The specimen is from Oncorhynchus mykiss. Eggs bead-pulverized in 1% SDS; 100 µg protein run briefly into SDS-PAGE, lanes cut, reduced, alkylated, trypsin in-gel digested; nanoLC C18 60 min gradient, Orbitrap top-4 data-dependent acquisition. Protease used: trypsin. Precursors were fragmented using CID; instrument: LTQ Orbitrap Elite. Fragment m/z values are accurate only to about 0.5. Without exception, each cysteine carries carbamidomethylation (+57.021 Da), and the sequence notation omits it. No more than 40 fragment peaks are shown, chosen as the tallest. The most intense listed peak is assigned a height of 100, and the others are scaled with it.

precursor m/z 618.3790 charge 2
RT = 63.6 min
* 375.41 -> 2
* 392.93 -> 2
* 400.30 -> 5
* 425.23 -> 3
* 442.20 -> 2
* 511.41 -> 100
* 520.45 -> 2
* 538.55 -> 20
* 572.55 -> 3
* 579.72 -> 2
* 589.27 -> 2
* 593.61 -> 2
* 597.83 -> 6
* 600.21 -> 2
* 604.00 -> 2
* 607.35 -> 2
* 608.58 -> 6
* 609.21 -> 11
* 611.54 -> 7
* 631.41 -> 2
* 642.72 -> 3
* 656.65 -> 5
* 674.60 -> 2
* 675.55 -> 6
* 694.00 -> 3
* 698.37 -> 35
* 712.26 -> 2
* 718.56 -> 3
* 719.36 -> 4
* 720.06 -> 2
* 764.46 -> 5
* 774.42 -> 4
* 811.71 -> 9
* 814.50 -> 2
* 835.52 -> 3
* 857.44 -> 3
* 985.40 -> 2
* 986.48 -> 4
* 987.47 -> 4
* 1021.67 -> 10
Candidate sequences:
1. ITPLIPAQGVAR - 0.50
Annotation: 511.41: y(10)^2+ | 698.37: y(7) | 538.55: b(5) | 609.21: prec-H2O^2+ | 1021.67: y(10) | 811.71: y(8) | 425.23: b(4) | 520.45: b(5)-H2O